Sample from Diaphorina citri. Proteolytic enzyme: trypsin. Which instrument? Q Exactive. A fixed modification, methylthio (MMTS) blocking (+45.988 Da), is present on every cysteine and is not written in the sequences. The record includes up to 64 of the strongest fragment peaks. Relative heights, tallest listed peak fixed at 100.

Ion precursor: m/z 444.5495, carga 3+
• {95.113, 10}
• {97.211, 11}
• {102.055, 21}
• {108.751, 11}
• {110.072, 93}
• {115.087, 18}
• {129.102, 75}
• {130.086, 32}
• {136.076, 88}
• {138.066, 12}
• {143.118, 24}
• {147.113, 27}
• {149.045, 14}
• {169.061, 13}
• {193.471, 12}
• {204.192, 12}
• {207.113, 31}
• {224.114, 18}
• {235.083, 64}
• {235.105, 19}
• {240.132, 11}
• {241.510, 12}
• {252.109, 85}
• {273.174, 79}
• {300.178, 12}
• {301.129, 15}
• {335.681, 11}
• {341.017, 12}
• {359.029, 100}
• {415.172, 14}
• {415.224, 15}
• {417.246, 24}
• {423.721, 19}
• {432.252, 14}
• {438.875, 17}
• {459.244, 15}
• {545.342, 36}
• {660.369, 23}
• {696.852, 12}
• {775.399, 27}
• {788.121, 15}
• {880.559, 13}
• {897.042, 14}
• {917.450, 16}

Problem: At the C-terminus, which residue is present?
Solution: K, lysine.

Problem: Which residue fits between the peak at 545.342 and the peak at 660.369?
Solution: The separation is 115.027, consistent with aspartate (D) at residue mass 115.027.

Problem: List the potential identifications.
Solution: NHYAADDIREK
Estimated confidence: almost certain
Also possible: none close

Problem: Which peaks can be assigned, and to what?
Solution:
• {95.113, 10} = n/a
• {97.211, 11} = n/a
• {102.055, 21} = imm E
• {108.751, 11} = n/a
• {110.072, 93} = imm H
• {115.087, 18} = n/a
• {129.102, 75} = y1-H2O
• {130.086, 32} = y1-NH3
• {136.076, 88} = imm Y
• {138.066, 12} = n/a
• {143.118, 24} = n/a
• {147.113, 27} = y1
• {149.045, 14} = n/a
• {169.061, 13} = n/a
• {193.471, 12} = n/a
• {204.192, 12} = n/a
• {207.113, 31} = n/a
• {224.114, 18} = a2
• {235.083, 64} = b2-NH3
• {235.105, 19} = n/a
• {240.132, 11} = n/a
• {241.510, 12} = n/a
• {252.109, 85} = b2
• {273.174, 79} = y4²⁺
• {300.178, 12} = n/a
• {301.129, 15} = HY internal
• {335.681, 11} = n/a
• {341.017, 12} = n/a
• {359.029, 100} = n/a
• {415.172, 14} = b3
• {415.224, 15} = y3-NH3
• {417.246, 24} = n/a
• {423.721, 19} = y7²⁺
• {432.252, 14} = y3
• {438.875, 17} = parent-NH3³⁺
• {459.244, 15} = y8²⁺
• {545.342, 36} = y4
• {660.369, 23} = y5
• {696.852, 12} = n/a
• {775.399, 27} = y6
• {788.121, 15} = n/a
• {880.559, 13} = n/a
• {897.042, 14} = n/a
• {917.450, 16} = n/a